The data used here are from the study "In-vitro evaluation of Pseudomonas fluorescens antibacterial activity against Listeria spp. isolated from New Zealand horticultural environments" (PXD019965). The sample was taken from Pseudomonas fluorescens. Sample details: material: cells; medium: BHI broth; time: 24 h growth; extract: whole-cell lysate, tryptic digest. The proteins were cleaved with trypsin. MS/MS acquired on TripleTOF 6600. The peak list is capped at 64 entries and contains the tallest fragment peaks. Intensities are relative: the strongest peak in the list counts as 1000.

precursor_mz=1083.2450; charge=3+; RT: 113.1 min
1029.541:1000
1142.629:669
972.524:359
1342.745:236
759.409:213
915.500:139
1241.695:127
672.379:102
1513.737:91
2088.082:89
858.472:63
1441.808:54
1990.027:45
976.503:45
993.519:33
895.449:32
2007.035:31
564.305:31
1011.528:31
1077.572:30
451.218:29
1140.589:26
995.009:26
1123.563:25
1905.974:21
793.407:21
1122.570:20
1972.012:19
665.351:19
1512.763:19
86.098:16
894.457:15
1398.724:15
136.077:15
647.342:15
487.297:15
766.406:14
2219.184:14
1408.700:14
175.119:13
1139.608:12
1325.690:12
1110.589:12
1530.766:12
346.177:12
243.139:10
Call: QPLELTETVEKFDIYVTVIGGGVSGQAGAIR
ID confidence: 0.99
Chemical formula: C145H235N37O47; Monoisotopic mass: 3246.7136 Da; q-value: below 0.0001; Species: Pseudomonas fluorescens; Order not fixed by the main ion series: Q1-V9, K11-D13, I14-Y15, G25-Q26, A27-I30
Labelled peaks: y1 at 175.119, y5 at 487.297, y7 at 672.379, y8 at 759.409, y9 at 858.472, y10 at 915.500, y11 at 972.524, y12 at 1029.541, y13 at 1142.629, y14 at 1241.695, y15 at 1342.745, y16 at 1441.808, b9 at 1011.528, b10 at 1140.589, b13 at 1530.766, b16 at 1905.974, b17 at 2007.035, b19 at 2219.184, y22-NH3++ at 1110.589, y26-NH3++ at 1325.690, b4-NH3 at 451.218, b5-NH3 at 564.305, b6-NH3 at 665.351, b7-H2O at 793.407, b8-H2O at 894.457, b8-NH3 at 895.449, b9-H2O at 993.519, b10-H2O at 1122.570, b10-NH3 at 1123.563, b12-NH3 at 1398.724, b13-H2O at 1512.763, b13-NH3 at 1513.737, b17-NH3 at 1990.027, b17-H2O++ at 995.009, b18-H2O at 2088.082, p-NH3+++ at 1077.572, Imm-L/I at 86.098, Imm-Y at 136.077